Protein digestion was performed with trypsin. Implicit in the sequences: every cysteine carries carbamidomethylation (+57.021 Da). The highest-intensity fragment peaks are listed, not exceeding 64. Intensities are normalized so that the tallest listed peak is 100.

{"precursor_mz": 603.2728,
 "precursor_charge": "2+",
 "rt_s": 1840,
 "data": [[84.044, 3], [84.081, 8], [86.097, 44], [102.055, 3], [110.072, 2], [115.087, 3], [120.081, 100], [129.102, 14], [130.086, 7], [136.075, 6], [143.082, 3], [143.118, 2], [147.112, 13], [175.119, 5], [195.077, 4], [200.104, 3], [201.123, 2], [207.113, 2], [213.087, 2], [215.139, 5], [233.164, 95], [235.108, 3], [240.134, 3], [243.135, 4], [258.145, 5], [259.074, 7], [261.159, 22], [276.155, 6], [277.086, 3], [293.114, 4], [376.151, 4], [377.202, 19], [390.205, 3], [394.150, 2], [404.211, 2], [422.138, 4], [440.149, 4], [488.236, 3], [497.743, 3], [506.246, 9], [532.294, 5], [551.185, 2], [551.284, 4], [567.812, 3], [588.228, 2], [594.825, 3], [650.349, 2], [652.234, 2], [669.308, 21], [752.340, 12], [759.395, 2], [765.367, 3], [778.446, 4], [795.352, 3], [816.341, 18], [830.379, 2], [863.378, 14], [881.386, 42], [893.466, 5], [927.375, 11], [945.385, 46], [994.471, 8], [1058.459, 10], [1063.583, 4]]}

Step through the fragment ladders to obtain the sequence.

Since the precursor at m/z 603.2728 has charge 2+, its neutral mass is 1204.531 Da.

In the y series, reading runs from the C-terminus and begins at water plus a proton (19.018):
y1 147.112: +128.094 = K
y2 276.155: +129.043 = E
y3 377.202: +101.047 = T
y4 506.246: +129.044 = E
y5 669.308: +163.062 = Y
y6 816.341: +147.033 = M(+15.99)
y7 945.385: +129.044 = E
What remains between the final y ion and the whole peptide (MH+)? 260.15 = perhaps F + L/I (order unknown)

For the b series, read from the N-terminus and start from a proton (1.007):
b2 261.159: +260.152 = perhaps F + L/I (order unknown)
b3 390.205: +129.046 = E

Reading, N- to C-terminus: (260.152 Da)EM[+15.9949]YETEK (unresolved stretches are given as masses).

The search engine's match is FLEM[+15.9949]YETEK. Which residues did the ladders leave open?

- FL: calculated 260.152, observed 260.152
Calculated mass 1204.532 Da; observed 1204.531 Da.

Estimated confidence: 99%
Labelled peaks: immonium E-18 84.044; immonium K-17 84.081; immonium L/I 86.097; immonium E 102.055; immonium F 120.081; y1-18 129.102; y1-17 130.086; immonium Y 136.075; y1 147.112; int LE-28 215.139; a2 233.164; int LE 243.135; y2-18 258.145; int EM[+15.9949]-18 259.074; b2 261.159; y2 276.155; int EM[+15.9949] 277.086; int YE 293.114; y3 377.202; b3 390.205; int EM[+15.9949]Y-18 422.138; int EM[+15.9949]Y 440.149; y4-18 488.236; y4 506.246; y5 669.308; y6-64 752.340; y6 816.341; y7-64 881.386; y7-18 927.375; y7 945.385; y8-64 994.471
Likely also present: AAGLDKVFGAEK (2+, m/z 603.33): b2 143.082; b3 200.104; y4 404.211; y5 551.284; y6 650.349; y7 778.446; y8 893.466; y10 1063.583